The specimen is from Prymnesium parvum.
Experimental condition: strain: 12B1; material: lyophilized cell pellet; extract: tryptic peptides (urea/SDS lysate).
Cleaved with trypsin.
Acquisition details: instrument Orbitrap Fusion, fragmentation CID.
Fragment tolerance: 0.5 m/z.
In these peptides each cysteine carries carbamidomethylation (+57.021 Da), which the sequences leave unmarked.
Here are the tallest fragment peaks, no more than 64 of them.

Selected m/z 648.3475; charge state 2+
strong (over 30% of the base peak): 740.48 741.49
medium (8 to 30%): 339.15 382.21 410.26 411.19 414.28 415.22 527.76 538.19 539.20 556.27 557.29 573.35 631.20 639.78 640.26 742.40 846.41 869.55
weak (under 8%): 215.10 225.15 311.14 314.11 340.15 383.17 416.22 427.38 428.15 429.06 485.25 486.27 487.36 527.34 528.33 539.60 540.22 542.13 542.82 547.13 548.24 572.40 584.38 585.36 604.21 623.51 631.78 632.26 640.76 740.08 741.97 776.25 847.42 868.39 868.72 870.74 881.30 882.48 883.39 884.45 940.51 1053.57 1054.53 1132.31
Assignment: ELGGAQPASAPAVK
Confidence in the match: high
Alternatives: none found
Modifications: none
Chemical formula: C56H94N16O19
Monoisotopic mass: 1294.6881 Da
Matched intensity: 37%
Bond coverage: 6 of 13
From protein: Uncharacterized protein (AB1Y20_006965, A0AB34J1V7)
Species: Prymnesium parvum
Residues the ladder does not order: E1-L2, G3-A5, P7-A8, P11-K14
Peak identities: a2 = 215.10 | b2-H2O = 225.15 | b4-H2O = 339.15 | b5-H2O = 410.26 | y4 = 414.28 | b5 = 428.15 | y5 = 485.25 | y12^2 = 527.76 | b6-H2O = 538.19 | b6 = 556.27 | y6 = 572.40 | parent-NH3^2 = 640.26 | y8 = 740.48 | y9 = 868.39 | b10 = 882.48 | y12 = 1053.57